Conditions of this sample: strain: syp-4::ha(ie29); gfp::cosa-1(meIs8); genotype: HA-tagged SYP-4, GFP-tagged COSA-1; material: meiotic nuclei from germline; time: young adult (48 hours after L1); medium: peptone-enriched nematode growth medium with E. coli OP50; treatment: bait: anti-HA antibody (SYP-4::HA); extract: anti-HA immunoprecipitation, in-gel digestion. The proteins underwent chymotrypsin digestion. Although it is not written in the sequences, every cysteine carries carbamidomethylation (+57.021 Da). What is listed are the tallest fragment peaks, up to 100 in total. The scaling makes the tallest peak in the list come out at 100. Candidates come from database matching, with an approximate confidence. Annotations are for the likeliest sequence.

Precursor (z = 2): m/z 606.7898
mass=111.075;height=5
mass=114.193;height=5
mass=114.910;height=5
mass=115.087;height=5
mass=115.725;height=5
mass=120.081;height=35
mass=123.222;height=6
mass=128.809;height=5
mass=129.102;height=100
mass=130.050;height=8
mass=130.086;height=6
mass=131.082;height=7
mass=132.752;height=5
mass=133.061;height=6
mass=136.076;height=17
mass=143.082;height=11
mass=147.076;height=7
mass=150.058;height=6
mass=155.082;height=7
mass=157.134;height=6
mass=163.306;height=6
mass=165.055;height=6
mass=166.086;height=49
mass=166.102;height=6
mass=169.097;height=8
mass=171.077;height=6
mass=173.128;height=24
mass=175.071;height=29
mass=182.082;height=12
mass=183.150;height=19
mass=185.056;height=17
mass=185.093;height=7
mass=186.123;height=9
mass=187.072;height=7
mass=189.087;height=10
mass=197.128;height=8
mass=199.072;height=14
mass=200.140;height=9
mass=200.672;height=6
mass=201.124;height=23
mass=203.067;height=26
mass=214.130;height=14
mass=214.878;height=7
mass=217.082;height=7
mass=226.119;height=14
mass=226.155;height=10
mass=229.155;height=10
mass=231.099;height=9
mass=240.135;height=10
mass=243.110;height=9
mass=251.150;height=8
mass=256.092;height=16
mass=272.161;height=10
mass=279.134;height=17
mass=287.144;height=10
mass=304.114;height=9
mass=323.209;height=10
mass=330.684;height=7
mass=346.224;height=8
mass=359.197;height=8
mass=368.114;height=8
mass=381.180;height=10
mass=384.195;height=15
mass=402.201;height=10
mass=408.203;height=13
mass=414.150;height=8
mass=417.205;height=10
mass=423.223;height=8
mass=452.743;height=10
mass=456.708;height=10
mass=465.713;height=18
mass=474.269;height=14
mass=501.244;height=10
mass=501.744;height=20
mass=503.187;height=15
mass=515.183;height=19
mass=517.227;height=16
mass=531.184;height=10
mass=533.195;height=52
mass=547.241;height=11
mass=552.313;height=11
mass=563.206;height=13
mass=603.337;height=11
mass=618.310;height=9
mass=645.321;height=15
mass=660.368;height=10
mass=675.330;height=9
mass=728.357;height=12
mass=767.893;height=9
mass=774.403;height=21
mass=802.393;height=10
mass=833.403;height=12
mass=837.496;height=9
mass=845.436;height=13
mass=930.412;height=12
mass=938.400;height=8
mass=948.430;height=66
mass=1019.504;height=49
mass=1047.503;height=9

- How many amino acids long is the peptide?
  It contains 11 residues.

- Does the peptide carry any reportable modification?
  No modification to report.

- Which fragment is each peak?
  166.086,y1 +F
203.067,b2 +DS
402.201,b4 +AK
517.227,b5 +D
645.321,b6 +K
833.403,b8 +TS
417.205,b8++
948.430,b9 +D
1047.503,b10 +V
185.056,b2-H2O
256.092,b3-H2O
728.357,b7-H2O
408.203,b8-H2O++
930.412,b9-H2O
465.713,b9-H2O++
175.071,a2
1019.504,a10
304.114,int. TSD
120.081,imm F

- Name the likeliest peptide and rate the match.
  * DSAKDKTSDVF (confidence 99%)

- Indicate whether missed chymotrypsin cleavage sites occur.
  No site was missed.

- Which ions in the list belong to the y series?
  y1.